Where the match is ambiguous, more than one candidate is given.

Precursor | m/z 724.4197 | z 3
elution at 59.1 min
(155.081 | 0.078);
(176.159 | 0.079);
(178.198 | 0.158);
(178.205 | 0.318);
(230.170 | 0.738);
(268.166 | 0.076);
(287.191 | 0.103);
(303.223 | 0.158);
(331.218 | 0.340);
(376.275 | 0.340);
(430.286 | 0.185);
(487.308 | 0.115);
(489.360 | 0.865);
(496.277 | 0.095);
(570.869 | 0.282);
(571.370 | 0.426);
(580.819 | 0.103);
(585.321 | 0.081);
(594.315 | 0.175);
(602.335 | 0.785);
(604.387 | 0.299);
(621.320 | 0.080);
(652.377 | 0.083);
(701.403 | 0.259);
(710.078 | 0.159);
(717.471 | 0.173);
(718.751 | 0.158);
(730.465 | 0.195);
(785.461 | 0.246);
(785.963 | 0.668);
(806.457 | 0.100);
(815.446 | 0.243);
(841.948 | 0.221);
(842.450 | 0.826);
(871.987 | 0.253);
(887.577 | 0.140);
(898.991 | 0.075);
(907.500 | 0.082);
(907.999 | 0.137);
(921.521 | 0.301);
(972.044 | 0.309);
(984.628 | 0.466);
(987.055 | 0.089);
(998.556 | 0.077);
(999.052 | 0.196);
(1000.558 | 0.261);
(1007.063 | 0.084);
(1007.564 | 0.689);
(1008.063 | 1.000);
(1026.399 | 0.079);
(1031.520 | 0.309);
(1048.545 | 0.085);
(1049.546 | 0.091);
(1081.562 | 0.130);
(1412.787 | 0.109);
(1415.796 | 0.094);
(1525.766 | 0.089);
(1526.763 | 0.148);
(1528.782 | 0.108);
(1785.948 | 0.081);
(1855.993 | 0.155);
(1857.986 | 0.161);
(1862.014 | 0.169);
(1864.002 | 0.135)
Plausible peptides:
- [+229.1629]-TVGDVNTDRPGLLDLK[+229.1629] (99%)
Molecular formula: C89[13C]8H165N23[15N]2O30 | Calculated mass: 2170.2363 Da | Precursor mass error: +0.4 ppm | Backbone bonds with an ion: 13 of 15 | Species: Mus musculus | Cleavage: one end was not made by the enzyme
Peak labels: 230.17 = intact tag, 268.17 = PGL internal, 303.22 = a1, 331.22 = b1, 376.28 = y1, 430.29 = b2, 487.31 = b3, 489.36 = y2, 496.28 = PGLLD internal, 570.87 = y8++, 594.32 = b9++, 602.34 = b4, 604.39 = y3, 701.40 = b5, 717.47 = y4, 785.46 = y12++, 815.45 = b6, 841.95 = b14++, 887.58 = y6, 984.63 = y7, 1031.52 = b8

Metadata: Derived from Mus musculus. The digest was prepared with trypsin. The spectra come from Orbitrap Fusion Lumos, and fragmentation was by HCD.